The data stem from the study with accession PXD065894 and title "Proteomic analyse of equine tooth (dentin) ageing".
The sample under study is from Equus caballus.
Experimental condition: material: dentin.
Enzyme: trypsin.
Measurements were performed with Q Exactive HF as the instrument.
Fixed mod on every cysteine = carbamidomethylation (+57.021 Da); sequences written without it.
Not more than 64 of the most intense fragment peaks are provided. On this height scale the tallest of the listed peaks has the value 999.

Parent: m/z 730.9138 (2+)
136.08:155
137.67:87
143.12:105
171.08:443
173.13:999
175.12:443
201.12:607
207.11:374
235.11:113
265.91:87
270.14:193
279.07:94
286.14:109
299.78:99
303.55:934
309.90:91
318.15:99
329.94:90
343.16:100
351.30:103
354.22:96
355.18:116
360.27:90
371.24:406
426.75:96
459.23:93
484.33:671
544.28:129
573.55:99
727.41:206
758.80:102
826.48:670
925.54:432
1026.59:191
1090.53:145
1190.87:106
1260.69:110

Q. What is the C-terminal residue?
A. Arginine, i.e. R.

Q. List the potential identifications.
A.
1. SLSFTVVQDIPVR (prob. 0.99)

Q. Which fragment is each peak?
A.
- 173.13: a2
- 175.12: y1
- 201.12: b2
- 207.11: internal SF-CO
- 235.11: internal SF
- 270.14: b3-H2O
- 343.16: internal VQD
- 354.22: y3-NH3
- 371.24: y3
- 484.33: y4
- 727.41: y6
- 826.48: y7
- 925.54: y8
- 1026.59: y9
- 1260.69: y11

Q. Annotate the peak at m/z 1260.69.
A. m/z 1260.69 is identified as y11, representing the last 11 residues (SFTVVQDIPVR), charge 1+.

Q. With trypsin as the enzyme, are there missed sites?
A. None.

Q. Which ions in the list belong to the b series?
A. b2.